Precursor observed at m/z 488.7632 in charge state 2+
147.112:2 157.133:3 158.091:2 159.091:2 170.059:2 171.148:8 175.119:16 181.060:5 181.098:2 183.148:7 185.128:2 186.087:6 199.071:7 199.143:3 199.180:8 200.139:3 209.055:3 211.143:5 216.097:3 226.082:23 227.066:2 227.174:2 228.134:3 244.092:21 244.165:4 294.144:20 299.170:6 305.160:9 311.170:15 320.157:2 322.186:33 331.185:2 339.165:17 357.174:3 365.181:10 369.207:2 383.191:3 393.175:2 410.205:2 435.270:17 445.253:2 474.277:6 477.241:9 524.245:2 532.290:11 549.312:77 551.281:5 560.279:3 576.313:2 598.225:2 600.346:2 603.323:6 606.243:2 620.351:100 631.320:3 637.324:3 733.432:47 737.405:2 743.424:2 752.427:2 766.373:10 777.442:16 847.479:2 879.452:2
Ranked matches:
- ENLANIFR, probability 99%
Modified residues: none; Elemental formula: C43H69N13O13; Theoretical neutral mass: 975.5138 Da; Matched intensity: 69%; Bonds covered: 7 of 7; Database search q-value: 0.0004; Protein match: Lipopolysaccharide-responsive and beige-like anchor protein (LRBA, P50851); Residues: 930-937; Species: Homo sapiens
Matched peaks: 157.133 internal-LA-CO | 158.091 y1-NH3 | 175.119 y1 | 185.128 internal-LA | 186.087 internal-AN | 200.139 internal-NL-CO | 216.097 a2 | 226.082 b2-H2O | 227.066 b2-NH3 | 228.134 internal-NL | 244.092 b2 | 299.170 internal-NLA | 305.160 y2-NH3 | 322.186 y2 | 339.165 b3-H2O | 357.174 b3 | 410.205 b4-H2O | 435.270 y3 | 524.245 b5-H2O | 532.290 y4-NH3 | 549.312 y4 | 603.323 y5-NH3 | 620.351 y5 | 637.324 b6-H2O | 733.432 y6 | 847.479 y7

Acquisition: In terms of species, the sample is from Homo sapiens. Conditions of this sample: strain: HCT116; material: cells; treatment: doxorubicin and biotin; dose: doxorubicin 1 µM; biotin 50 µM; time: 24 h; medium: McCoy's 5A with dialyzed FBS; extract: streptavidin enrichment of biotinylated proteins. Digestion of the proteins employed trypsin. These spectra were measured on Q Exactive. The software merged each recognised isotope cluster into one peak at charge 1.